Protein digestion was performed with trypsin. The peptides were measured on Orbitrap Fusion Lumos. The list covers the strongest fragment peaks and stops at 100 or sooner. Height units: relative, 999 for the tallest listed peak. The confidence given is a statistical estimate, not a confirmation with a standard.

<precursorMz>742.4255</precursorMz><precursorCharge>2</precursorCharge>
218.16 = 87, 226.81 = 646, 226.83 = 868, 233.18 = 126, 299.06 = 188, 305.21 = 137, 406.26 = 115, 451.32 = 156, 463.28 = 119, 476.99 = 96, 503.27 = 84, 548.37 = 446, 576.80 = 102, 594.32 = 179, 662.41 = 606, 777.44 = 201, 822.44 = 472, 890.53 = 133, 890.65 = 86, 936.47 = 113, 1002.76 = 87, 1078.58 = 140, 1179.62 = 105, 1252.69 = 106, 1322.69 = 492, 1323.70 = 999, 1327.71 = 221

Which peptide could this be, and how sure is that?
[TMTpro]-TGMLDGGPK[TMTpro] [confident]

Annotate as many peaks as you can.
451.32 is y1 +K[TMTpro], 548.37 is y2 +P, 662.41 is y4 +GG, 777.44 is y5 +D, 890.53 is y6 +L, 1078.58 is y8 +GM, 406.26 is b1 +[TMTpro]-T, 463.28 is b2 +G, 594.32 is b3 +M, 822.44 is b5 +LD, 936.47 is b7 +GG, 305.21 is intact tag